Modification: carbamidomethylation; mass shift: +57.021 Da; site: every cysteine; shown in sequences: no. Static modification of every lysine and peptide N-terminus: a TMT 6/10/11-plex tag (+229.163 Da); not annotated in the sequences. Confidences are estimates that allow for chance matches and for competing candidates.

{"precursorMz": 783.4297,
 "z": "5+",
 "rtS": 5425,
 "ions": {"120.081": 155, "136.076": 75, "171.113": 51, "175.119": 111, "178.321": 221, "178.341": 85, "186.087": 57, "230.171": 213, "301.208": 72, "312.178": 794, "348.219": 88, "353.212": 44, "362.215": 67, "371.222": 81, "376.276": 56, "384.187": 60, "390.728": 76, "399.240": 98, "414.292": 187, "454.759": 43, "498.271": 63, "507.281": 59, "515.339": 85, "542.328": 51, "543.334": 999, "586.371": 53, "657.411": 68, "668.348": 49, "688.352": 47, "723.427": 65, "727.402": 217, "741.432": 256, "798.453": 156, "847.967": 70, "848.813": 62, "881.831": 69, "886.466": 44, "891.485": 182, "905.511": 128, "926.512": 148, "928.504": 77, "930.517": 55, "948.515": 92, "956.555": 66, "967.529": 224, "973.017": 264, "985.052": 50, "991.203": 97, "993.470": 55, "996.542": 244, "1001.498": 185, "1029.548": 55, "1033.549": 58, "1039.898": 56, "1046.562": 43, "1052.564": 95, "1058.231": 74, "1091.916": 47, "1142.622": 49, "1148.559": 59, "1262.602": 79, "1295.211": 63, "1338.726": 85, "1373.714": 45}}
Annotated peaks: immonium Y (136.08), internal-AV (171.11), y1 (175.12), internal-GQ (186.09), tag ion (230.17), b1 (301.21), y2 (312.18), internal-PTGQ (384.19), b2 (414.29), a3 (515.34), b3 (543.33), internal-VKE (586.37), internal-EAVK (657.41), y5 (668.35), b5-H2O (723.43), y10^2 (727.40), b5 (741.43), b6 (798.45), y12^2 (847.97), y17^3 (848.81), y18^3 (881.83), y13^2 (891.49), y19^3 (905.51), b7 (926.51), b14^2 (928.50), y20^3 (948.52), y21^3 (967.53), y14^2 (973.02), b15^2 (985.05), y22^3 (996.54), y15^2 (1029.55), b9-H2O (1052.56), y24^3 (1058.23), y25^3 (1091.92)
Putative peptide: ALEPTGQSGEAVKELYSQLGEKLEQLDHR
How sure: secure, 99%
Also possible: none
Formula: C163[13C]12H285N42[15N]3O55
Calculated monoisotopic mass: 3912.1201 Da
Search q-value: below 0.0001
From protein: Negative elongation factor B (NELFB, Q8WX92)
Residues: 526-554
Precursor neutral mass: 3912.112 Da
Residues whose order the peaks leave open: K13-E14, Q18-L19, G20-E24, Q25-D27

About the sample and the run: The sample derives from Homo sapiens. Conditions of this sample: material: cultured cells. The sample was digested using trypsin. Data were collected with HCD fragmentation on Orbitrap Fusion Lumos.